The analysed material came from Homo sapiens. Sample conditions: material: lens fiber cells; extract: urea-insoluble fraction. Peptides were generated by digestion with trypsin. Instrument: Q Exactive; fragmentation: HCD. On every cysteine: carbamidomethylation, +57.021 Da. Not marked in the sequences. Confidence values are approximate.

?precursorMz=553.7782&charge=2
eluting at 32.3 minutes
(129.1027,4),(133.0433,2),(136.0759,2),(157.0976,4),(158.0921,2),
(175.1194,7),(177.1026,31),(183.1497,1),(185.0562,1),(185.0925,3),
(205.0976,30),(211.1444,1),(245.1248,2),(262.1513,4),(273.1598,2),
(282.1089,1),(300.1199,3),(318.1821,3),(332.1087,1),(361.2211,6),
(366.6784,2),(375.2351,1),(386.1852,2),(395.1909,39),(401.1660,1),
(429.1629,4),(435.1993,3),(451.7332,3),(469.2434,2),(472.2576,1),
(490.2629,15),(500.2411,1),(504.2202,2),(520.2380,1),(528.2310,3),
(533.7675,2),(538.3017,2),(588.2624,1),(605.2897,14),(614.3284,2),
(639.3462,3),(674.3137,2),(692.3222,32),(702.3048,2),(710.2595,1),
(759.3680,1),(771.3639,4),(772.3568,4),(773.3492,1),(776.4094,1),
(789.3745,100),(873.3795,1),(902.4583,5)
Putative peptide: GFLPSDEVSR
Match probability: 99%
Cleavages seen: 8 of 9; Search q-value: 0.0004
What each peak is:
| m/z | ion |
|---|---|
| 157.10 | PS-28 internal |
| 158.09 | y(1)-17 |
| 175.12 | y(1) |
| 177.10 | a(2) |
| 183.15 | LP-28 internal |
| 185.09 | PS internal |
| 205.10 | b(2) |
| 211.14 | LP internal |
| 245.12 | y(2)-17 |
| 262.15 | y(2) |
| 282.11 | PSD-18 internal |
| 300.12 | PSD internal |
| 318.18 | b(3) |
| 332.11 | SDE internal |
| 361.22 | y(3) |
| 386.19 | y(7)-18(2+) |
| 395.19 | y(7)(2+) |
| 429.16 | PSDE internal |
| 451.73 | y(8)(2+) |
| 490.26 | y(4) |
| 528.23 | PSDEV internal |
| 588.26 | y(5)-17 |
| 605.29 | y(5) |
| 674.31 | y(6)-18 |
| 692.32 | y(6) |
| 771.36 | y(7)-18 |
| 789.37 | y(7) |
| 902.46 | y(8) |